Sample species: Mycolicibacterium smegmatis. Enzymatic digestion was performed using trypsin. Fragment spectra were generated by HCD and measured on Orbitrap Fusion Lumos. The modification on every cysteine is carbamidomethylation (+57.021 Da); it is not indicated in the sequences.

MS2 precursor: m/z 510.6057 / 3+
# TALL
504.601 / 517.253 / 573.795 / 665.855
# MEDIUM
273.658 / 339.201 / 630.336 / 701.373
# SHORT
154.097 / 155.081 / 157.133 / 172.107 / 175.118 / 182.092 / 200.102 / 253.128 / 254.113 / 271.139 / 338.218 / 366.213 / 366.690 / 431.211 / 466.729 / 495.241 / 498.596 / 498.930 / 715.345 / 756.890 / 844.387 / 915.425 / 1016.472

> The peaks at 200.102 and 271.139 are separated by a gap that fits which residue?
The two peaks differ by 71.037; this matches alanine (A), residue mass 71.037.

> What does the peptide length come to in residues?
It contains 14 residues.

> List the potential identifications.
QAAILTAEADRQSR
P(correct): 99%

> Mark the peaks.
172.107,a(2)
175.118,y(1)
182.092,b(2)-18
200.102,b(2)
253.128,b(3)-18
254.113,b(3)-17
271.139,b(3)
273.658,y(4)^2+
366.213,b(4)-18
366.690,y(6)^2+
431.211,y(7)^2+
466.729,y(8)^2+
504.601,precursor-18^3+
517.253,y(9)^2+
573.795,y(10)^2+
630.336,y(11)^2+
665.855,y(12)^2+
701.373,y(13)^2+
715.345,y(6)-17
844.387,y(7)-17
915.425,y(8)-17
1016.472,y(9)-17

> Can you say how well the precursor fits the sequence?
The computed m/z is 510.6059; the error is therefore -0.3 ppm.